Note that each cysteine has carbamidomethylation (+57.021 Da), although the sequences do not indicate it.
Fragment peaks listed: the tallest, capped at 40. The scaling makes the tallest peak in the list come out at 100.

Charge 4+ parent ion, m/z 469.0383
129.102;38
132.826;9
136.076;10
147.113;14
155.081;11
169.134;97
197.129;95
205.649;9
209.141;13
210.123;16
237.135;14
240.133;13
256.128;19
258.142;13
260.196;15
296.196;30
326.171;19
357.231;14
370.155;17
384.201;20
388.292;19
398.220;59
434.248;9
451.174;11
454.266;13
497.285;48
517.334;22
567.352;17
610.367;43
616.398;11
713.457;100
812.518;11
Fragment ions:
y1 +K: 147.113
y2 +L: 260.196
y3 +K: 388.292
y4 +E: 517.334
y5 +V: 616.398
y6 +P: 713.457
y6^2: 357.231
y7 +V: 812.518
b3 +LFH: 398.220
b4 +V: 497.285
b5 +I: 610.367
y1-18: 129.102
int PG: 155.081
int PV-28: 169.134
int PV: 197.129
int HV-28: 209.141
int HV: 237.135
int EK-18: 240.133
int PGT: 256.128
int EK: 258.142
int PVV: 296.196
int PVE: 326.171
int FHV: 384.201
int PVEK: 454.266
int PVEKL: 567.352
Proposed sequence: LFHVIPGTPVVPVEKLK
Match confidence: confident, 99%
Molecular formula: C91H149N21O21
Source protein: Uncharacterized protein (LtaPh_1311000, A0A640KBD2)
Residues: 230-246
Organism: Leishmania tarentolae
Stretches of unproven order: L1-H3, P6-V10

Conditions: The study covers Leishmania tarentolae and Trypanosoma cruzi cruzi. Digestion: trypsin. Instrument | Q Exactive.